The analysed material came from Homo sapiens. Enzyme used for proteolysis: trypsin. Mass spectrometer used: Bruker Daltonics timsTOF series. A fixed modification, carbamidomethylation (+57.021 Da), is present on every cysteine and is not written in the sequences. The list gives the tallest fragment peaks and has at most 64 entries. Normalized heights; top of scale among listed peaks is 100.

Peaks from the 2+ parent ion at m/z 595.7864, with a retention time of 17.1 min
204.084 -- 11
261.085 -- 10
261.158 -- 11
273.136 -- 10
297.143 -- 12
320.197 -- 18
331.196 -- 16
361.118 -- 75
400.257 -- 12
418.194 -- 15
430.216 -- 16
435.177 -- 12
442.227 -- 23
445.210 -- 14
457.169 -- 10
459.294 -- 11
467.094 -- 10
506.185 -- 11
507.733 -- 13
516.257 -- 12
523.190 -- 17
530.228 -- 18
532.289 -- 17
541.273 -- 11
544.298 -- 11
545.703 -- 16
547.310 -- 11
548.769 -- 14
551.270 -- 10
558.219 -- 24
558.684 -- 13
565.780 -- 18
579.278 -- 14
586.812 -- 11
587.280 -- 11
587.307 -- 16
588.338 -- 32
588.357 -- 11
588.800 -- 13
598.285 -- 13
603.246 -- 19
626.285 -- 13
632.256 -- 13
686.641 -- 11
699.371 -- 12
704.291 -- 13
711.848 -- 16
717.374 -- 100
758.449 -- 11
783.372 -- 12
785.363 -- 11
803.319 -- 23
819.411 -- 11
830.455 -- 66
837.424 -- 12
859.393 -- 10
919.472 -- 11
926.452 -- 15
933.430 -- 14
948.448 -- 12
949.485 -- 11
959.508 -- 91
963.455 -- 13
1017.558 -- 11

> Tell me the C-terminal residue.
Residue: lysine (K).

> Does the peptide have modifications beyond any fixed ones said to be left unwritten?
No, none.

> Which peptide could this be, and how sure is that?
CAELEEALQK (prob. 0.99)

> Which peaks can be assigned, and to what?
* 459.29 = y4
* 588.34 = y5
* 717.37 = y6
* 830.46 = y7
* 959.51 = y8
* 361.12 = b3
* 603.25 = b5
* 803.32 = b7
* 699.37 = y6-H2O
* 204.08 = a2
* 587.28 = parent-NH3(2+)
* 442.23 = internal-EALQ

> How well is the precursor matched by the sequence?
Calculated m/z 595.7897 implies an error of -5.6 ppm.

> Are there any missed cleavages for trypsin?
Missed cleavages: none.

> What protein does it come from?
Citron Rho-interacting kinase (CIT, O14578), residues 1272 to 1281.

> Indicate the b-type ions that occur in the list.
b3, b5 and b7.